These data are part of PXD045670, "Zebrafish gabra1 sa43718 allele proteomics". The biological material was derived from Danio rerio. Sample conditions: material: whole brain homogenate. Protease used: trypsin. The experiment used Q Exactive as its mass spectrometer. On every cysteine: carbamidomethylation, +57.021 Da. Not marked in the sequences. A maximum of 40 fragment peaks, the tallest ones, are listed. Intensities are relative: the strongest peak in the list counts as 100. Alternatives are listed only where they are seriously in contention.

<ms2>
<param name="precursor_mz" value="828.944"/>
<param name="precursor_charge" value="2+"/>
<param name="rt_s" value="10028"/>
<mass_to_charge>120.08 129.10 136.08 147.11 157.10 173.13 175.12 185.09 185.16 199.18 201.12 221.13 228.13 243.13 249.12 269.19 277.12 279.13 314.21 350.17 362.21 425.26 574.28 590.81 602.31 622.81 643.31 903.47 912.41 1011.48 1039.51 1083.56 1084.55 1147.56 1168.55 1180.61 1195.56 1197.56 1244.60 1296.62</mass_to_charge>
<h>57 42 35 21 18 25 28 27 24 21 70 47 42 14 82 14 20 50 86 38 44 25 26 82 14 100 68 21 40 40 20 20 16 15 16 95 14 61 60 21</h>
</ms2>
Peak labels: y1 +R = 175.12; y5 = 643.31; y7 +FI = 903.47; y9 +PM(+15.99) = 1147.56; y9²⁺ = 574.28; y10 +P = 1244.60; y10²⁺ = 622.81; b2 +SL = 201.12; b3 +I = 314.21; y9-CH4SO = 1083.56; y10-CH4SO = 1180.61; y10-CH4SO²⁺ = 590.81; a2 = 173.13; immonium F = 120.08
Sequence: SLIVPPM(+15.99)FIPENQR (99%)
Calculated mass: 1655.8705 Da
Bonds covered: 7 of 13
Neutral mass: 1655.873 Da
Order taken from the database: S1-L2, P6-M7, F8-I9, P10-Q13
Further peaks fit a co-eluting peptide: TFLVWVNEEDHLR [z=2] - b2 = 249.12; b3 = 362.21; y3 = 425.26; y7 = 912.41; y8 = 1011.48; y9 = 1197.56; y10 = 1296.62